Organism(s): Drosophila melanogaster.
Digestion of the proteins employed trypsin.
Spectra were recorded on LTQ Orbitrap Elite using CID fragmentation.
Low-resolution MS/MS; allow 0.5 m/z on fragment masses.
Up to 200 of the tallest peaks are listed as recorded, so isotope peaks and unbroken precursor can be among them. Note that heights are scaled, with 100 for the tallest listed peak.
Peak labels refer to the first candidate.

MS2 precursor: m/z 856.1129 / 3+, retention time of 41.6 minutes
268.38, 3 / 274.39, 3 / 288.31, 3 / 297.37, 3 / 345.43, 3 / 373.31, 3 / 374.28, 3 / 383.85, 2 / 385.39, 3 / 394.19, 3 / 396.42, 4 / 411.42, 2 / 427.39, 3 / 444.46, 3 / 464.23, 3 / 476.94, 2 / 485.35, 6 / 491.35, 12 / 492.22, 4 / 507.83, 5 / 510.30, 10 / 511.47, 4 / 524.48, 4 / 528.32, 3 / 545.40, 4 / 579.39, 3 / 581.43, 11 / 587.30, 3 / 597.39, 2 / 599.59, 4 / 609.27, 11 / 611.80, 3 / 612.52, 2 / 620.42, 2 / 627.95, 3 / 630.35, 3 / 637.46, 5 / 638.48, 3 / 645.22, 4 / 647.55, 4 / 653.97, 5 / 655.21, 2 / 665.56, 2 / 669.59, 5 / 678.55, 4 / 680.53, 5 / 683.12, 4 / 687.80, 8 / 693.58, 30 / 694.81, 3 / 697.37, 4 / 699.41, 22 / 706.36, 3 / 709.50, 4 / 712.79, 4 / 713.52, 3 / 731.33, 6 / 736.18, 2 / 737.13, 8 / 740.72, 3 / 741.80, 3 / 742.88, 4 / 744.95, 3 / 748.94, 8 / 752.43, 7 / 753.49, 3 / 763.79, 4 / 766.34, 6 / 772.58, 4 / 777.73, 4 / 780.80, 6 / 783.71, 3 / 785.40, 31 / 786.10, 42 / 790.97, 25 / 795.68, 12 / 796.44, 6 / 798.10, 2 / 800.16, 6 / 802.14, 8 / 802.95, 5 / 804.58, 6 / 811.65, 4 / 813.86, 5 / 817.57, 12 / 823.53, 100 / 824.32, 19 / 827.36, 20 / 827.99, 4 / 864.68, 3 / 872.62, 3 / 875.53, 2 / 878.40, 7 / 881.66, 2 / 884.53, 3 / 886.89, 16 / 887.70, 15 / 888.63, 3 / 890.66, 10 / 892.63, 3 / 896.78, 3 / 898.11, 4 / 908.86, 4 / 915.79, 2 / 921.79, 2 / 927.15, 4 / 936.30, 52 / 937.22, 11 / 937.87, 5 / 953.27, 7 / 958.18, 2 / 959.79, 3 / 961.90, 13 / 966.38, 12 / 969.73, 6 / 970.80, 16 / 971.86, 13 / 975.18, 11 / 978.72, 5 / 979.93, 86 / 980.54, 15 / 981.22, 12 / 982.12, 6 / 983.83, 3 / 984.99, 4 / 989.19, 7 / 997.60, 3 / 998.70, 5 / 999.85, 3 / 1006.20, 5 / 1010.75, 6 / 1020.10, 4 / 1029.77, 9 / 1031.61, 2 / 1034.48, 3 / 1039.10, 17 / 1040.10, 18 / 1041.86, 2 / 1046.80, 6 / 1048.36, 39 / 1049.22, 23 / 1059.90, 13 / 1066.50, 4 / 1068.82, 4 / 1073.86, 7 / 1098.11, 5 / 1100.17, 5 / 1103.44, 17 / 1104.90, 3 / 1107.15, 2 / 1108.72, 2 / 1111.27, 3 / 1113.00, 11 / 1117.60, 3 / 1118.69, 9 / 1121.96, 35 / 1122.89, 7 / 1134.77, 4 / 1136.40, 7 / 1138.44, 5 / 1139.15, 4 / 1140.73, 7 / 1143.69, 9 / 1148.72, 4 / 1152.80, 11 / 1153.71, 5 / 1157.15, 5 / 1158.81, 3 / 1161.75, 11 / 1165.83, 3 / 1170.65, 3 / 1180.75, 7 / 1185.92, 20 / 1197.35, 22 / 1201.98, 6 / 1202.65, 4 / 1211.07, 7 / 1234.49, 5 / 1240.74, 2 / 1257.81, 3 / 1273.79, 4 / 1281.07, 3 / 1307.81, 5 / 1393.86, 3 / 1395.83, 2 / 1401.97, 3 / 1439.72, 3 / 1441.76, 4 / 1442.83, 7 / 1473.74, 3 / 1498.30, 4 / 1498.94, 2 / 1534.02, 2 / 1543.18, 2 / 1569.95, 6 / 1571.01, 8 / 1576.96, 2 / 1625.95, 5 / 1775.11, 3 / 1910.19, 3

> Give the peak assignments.
491.35 is y5; 706.36 is y7 +SQ; 890.66 is y9 +PS; 1273.79 is y12 +VQR; 737.13 is y14²⁺ +AQ; 1569.95 is y15 +P; 785.40 is y15²⁺; 886.89 is y17²⁺ +TT; 936.30 is y18²⁺ +V; 979.93 is y19²⁺ +S; 1048.36 is y20²⁺ +H; 699.41 is y20³⁺; 1121.96 is y21²⁺ +F; 1185.92 is y23²⁺ +GA; 790.97 is y23³⁺; 823.53 is y24³⁺ +P; 609.27 is b6; 997.60 is b10; 970.80 is y19-H2O²⁺; 1029.77 is b20-H2O²⁺; 492.22 is y5 isotope

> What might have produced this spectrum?
VPGAFHSVTTPAQVQRPSSQSASVK
Probability: 0.99

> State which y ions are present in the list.
y5, y7, y9, y12, y14, y15, y17, y18, y19, y20, y21, y23 and y24.

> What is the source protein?
Period circadian protein (per, P07663), residues 1085 to 1109 (shared; other genes: 1).

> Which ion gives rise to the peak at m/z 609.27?
The ion b6 accounts for m/z 609.27: the first 6 residues (VPGAFH), charge 1+.

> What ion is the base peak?
m/z 823.53 is identified as y24³⁺, representing the last 24 residues (PGAFHSVTTPAQVQRPSSQSASVK), charge 3+.